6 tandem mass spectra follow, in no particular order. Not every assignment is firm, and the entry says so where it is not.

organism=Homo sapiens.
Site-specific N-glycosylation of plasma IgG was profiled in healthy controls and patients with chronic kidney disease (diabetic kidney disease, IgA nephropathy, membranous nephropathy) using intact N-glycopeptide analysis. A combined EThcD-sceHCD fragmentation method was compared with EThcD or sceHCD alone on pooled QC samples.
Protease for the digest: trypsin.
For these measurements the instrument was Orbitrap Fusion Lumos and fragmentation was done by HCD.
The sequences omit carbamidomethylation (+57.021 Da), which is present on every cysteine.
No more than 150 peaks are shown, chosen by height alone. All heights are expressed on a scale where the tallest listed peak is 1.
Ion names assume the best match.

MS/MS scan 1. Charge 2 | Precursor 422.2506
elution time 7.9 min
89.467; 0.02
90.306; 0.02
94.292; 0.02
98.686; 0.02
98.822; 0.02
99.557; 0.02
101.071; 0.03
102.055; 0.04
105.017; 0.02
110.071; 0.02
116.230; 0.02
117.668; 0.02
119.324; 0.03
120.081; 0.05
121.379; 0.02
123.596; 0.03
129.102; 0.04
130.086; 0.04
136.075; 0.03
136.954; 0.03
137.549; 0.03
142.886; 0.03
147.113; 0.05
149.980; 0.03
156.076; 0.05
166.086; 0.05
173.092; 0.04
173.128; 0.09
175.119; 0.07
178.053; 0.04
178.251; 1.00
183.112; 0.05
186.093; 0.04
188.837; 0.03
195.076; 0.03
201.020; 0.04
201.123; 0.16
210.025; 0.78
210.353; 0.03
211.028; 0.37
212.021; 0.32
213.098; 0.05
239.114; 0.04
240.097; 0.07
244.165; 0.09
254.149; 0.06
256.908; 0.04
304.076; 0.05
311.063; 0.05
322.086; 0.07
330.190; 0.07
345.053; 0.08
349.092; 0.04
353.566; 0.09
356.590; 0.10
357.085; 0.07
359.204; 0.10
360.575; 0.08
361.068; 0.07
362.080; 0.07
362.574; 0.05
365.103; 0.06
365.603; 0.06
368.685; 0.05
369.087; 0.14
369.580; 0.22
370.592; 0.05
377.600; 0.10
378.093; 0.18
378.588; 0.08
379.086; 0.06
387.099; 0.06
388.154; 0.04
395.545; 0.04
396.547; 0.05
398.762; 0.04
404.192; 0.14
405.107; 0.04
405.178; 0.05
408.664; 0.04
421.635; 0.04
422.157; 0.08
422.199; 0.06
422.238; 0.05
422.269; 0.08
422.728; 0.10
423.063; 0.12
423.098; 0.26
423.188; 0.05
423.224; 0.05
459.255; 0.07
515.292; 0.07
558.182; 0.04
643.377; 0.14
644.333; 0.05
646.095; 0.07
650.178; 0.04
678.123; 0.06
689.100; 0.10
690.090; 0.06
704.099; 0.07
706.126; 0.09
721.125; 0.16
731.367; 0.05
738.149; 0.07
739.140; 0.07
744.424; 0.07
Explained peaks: 129.102 y1-H2O; 130.086 y1-NH3; 147.113 y1; 173.128 a2; 183.112 b2-H2O; 201.123 b2; 244.165 y2; 643.377 y6
Proposed peptides:
1. SLKGVDPK [15%]
2. VQTGTIPK [10%]
The evidence is split between these peptides.
Observed mass: 842.487 Da

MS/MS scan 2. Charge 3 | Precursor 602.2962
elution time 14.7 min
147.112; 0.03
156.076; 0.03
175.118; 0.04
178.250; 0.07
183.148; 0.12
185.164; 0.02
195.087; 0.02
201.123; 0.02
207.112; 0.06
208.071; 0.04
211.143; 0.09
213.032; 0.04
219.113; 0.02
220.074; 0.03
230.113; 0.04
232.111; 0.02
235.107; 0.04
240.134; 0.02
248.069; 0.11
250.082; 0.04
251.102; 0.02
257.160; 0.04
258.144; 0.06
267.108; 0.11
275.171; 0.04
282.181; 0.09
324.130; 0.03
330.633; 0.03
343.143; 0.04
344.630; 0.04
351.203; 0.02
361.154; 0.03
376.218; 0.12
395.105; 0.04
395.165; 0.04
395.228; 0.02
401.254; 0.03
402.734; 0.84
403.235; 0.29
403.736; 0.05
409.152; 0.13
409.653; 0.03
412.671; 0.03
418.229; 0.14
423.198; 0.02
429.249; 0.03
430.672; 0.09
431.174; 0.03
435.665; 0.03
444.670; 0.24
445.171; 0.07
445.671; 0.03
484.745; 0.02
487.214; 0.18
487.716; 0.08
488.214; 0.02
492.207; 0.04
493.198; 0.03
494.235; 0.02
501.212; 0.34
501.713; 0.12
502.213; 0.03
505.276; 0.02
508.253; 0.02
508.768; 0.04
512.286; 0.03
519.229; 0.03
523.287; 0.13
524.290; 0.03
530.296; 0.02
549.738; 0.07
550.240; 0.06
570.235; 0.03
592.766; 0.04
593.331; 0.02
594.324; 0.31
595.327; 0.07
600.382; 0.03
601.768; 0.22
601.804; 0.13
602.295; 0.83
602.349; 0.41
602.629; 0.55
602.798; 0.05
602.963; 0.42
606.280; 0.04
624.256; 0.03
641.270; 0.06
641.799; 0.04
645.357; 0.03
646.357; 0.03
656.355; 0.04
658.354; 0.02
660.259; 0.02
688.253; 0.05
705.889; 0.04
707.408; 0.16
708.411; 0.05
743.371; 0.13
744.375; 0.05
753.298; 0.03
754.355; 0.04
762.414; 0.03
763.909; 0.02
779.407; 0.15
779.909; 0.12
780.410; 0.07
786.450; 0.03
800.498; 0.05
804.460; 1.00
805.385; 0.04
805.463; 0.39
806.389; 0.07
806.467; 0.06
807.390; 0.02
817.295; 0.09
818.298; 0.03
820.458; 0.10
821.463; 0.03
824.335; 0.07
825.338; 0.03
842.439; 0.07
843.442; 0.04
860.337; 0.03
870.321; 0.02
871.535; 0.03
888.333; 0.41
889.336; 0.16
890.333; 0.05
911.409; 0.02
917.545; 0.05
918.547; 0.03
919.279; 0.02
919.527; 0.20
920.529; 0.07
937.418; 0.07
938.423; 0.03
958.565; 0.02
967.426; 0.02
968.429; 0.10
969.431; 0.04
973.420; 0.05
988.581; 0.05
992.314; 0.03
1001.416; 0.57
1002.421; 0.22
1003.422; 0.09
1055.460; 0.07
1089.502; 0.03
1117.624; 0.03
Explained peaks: 147.112 y1; 183.148 internal LP-CO; 195.087 internal GH; 211.143 internal LP; 219.113 internal AF; 220.074 a2; 230.113 internal TQ; 248.069 b2; 257.160 y2-H2O; 258.144 y2-NH3; 267.108 internal HE; 275.171 y2; 282.181 internal ALP; 324.130 internal GHE; 344.630 b6^2+; 376.218 y3; 395.105 b3; 395.165 internal GHEA; 402.734 y7^2+; 403.235 y7^2+ isotope; 403.736 y7^2+ 2nd isotope; 409.152 b7^2+; 409.653 b7^2+ isotope; 423.198 internal VGHE; 429.249 internal PLAF; 435.665 b8-H2O^2+; 444.670 b8^2+; 445.171 b8^2+ isotope; 445.671 b8^2+ 2nd isotope; 492.207 b9-H2O^2+; 501.212 b9^2+; 501.713 b9^2+ isotope; 502.213 b9^2+ 2nd isotope; 505.276 y4-H2O; 523.287 y4; 524.290 y4 isotope; 530.296 internal PLAFT; 549.738 b10^2+; 550.240 b10^2+ isotope; 594.324 y5; 595.327 y5 isotope; 602.295 precursor^3+; 602.629 precursor^3+ isotope; 602.963 precursor^3+ 2nd isotope; 606.280 b11^2+; 624.256 b6-CH4SO; 641.799 b12^2+; 656.355 y12^2+; 658.354 internal PLAFTQ; 660.259 a6; 688.253 b6; 705.889 y13^2+; 707.408 y6; 708.411 y6 isotope; 753.298 b7-CH4SO; 779.407 y14^2+; 779.909 y14^2+ isotope; 780.410 y14^2+ 2nd isotope; 786.450 y7-H2O; 804.460 y7; 805.463 y7 isotope; 806.467 y7 2nd isotope; 817.295 b7; 818.298 b7 isotope; 824.335 b8-CH4SO; 825.338 b8-CH4SO isotope; 860.337 a8; 870.321 b8-H2O; 888.333 b8; 889.336 b8 isotope; 890.333 b8 2nd isotope; 917.545 y8; 918.547 y8 isotope; 937.418 b9-CH4SO; 938.423 b9-CH4SO isotope; 973.420 a9; 988.581 y9; 1001.416 b9; 1002.421 b9 isotope; 1003.422 b9 2nd isotope; 1117.624 y10
Proposed peptides:
1. SCM(+15.99)VGHEALPLAFTQK [99%]
Monoisotopic mass: 1803.8648 Da | Mass error: +1.1 ppm | Bonds covered: 13 of 15 | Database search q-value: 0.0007 | Observed mass: 1803.867 Da

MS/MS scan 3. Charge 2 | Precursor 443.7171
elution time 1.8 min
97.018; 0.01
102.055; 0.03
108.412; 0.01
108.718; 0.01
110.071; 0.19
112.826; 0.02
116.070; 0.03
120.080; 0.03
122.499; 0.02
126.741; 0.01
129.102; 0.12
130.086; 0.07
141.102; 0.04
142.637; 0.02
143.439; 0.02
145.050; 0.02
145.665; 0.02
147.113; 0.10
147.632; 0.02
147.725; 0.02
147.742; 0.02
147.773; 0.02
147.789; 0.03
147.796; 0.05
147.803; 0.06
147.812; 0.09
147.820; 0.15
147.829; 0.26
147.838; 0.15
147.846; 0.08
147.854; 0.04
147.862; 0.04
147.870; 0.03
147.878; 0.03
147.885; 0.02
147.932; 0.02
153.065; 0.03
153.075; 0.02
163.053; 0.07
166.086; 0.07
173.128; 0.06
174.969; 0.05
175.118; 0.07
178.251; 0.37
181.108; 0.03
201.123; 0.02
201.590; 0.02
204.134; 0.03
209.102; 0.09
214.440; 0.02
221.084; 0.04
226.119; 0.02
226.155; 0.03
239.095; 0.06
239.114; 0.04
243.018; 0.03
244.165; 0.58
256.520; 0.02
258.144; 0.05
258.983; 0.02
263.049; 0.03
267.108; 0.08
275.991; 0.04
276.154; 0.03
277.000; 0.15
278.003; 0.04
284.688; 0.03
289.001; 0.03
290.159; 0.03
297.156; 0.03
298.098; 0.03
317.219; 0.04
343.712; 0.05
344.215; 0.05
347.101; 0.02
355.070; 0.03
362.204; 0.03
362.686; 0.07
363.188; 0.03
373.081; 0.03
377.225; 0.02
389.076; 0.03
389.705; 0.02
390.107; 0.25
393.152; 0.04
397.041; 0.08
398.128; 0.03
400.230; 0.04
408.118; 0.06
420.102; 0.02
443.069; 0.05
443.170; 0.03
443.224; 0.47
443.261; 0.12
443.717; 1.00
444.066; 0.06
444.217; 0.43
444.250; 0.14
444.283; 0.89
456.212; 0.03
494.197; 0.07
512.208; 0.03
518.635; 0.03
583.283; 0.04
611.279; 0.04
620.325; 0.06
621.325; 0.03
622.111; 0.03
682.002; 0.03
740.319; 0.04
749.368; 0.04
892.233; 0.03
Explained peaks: 102.055 Imm-E; 110.071 Imm-H; 129.102 y1-H2O; 130.086 y1-NH3; 147.113 y1; 239.114 a2; 258.144 y2-H2O; 267.108 b2; 276.154 y2; 393.152 b4-H2O; 443.717 precursor^2+; 444.217 precursor^2+ isotope; 494.197 b5-H2O; 512.208 b5; 583.283 a6; 611.279 b6; 620.325 y6; 621.325 y6 isotope; 740.319 b7; 749.368 y7
Proposed peptides:
1. HEGSTVEK [55%]
Observed mass: 885.420 Da

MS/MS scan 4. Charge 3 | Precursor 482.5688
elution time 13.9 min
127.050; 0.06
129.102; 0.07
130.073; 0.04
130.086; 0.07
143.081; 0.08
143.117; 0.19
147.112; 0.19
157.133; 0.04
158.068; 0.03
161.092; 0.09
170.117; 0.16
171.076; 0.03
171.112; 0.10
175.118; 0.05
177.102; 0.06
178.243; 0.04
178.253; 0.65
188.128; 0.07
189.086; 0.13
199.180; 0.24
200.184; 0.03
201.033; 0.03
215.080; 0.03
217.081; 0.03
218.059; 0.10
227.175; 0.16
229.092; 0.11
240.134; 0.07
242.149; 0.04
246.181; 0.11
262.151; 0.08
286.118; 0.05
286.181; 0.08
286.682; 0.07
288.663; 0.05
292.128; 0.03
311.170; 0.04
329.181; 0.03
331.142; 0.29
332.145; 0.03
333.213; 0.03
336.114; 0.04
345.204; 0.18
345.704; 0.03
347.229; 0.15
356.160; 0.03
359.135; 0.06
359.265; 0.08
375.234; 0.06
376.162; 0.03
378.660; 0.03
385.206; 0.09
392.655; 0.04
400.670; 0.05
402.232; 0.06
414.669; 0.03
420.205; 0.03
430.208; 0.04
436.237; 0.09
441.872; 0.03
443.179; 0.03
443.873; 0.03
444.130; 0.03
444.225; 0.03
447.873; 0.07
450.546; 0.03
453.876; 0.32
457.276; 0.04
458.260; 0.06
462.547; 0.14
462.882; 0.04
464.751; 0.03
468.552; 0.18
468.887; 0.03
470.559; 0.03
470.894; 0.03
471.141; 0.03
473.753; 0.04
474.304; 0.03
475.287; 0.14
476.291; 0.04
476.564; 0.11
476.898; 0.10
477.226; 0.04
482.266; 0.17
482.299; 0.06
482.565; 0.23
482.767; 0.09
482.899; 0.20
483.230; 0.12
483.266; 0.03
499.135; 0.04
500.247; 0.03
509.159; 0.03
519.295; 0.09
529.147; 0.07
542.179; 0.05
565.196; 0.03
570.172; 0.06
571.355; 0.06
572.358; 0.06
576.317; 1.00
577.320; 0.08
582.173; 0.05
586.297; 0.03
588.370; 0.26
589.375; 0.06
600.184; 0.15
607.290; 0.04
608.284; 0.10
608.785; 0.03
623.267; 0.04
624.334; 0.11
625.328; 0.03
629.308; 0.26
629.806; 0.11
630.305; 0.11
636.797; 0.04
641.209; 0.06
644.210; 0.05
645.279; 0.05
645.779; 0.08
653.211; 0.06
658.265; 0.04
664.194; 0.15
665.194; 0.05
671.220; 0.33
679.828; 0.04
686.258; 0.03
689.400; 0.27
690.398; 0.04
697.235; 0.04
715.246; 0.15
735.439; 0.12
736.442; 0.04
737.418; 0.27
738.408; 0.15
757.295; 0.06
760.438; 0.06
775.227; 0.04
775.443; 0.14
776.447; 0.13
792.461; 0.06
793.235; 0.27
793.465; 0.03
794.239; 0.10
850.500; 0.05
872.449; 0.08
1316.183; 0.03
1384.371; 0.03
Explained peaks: 129.102 y1-H2O; 130.086 y1-NH3; 147.112 y1; 161.092 a2; 171.076 b2-H2O; 189.086 b2; 242.149 internal ALG; 246.181 y2; 288.663 y5^2+; 331.142 internal LGC; 332.145 internal LGC isotope; 345.204 y6^2+; 345.704 y6^2+ isotope; 359.265 y3; 430.208 internal GCLV; 444.225 internal LGCL; 476.564 precursor-H2O^3+; 476.898 precursor-H2O^3+ isotope; 482.565 precursor^3+; 482.899 precursor^3+ isotope; 483.230 precursor^3+ 2nd isotope; 519.295 y4; 576.317 y5; 577.320 y5 isotope; 629.308 y12^2+; 629.806 y12^2+ isotope; 630.305 y12^2+ 2nd isotope; 658.265 a7; 679.828 y13^2+; 686.258 b7; 689.400 y6; 690.398 y6 isotope; 757.295 b8; 760.438 y7
Proposed peptides:
1. STSESTAALGCLVK with a sodium ion in place of a proton (+21.982 Da); the site is not settled [90%]
Observed mass: 1444.685 Da

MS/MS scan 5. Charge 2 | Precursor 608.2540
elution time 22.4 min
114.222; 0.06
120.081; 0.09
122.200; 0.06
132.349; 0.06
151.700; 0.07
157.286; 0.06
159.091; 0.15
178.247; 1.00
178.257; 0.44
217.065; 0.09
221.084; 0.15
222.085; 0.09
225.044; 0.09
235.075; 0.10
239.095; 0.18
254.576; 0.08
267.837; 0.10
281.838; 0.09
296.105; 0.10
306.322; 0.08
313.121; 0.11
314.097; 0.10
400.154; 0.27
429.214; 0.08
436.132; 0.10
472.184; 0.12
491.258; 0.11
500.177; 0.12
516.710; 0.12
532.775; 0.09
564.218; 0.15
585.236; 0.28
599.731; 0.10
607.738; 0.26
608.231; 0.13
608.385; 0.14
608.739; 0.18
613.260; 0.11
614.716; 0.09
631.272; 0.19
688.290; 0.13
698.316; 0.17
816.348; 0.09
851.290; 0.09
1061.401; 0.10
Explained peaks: 120.081 Imm-F; 159.091 Imm-W; 313.121 y2; 314.097 b3-H2O; 400.154 y3; 500.177 b4-H2O; 585.236 y5; 599.731 precursor-NH3^2+; 613.260 b5-H2O; 631.272 b5; 688.290 b6; 698.316 y6; 816.348 b7
Proposed peptides:
1. ESDWLGQSM(+15.99)F [99%]
Monoisotopic mass: 1214.4914 Da | Mass error: +1.7 ppm | Bonds covered: 5 of 9 | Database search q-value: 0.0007 | Observed mass: 1214.493 Da

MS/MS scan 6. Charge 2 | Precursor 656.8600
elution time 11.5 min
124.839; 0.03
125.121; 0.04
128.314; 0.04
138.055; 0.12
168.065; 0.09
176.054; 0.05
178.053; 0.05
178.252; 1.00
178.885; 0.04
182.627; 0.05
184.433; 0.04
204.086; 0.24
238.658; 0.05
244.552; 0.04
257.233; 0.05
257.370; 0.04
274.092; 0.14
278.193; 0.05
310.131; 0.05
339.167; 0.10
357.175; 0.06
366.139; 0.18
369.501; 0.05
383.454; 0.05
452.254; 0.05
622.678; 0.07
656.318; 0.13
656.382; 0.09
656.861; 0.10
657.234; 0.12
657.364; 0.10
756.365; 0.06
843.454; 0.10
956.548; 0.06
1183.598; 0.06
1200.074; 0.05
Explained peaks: 339.167 b4-H2O; 357.175 b4; 452.254 b5-H2O; 656.861 precursor^2+; 657.364 precursor^2+ isotope; 843.454 y8; 956.548 y9
Proposed peptides:
1. TPSALAILENANV [60%]
Observed mass: 1311.705 Da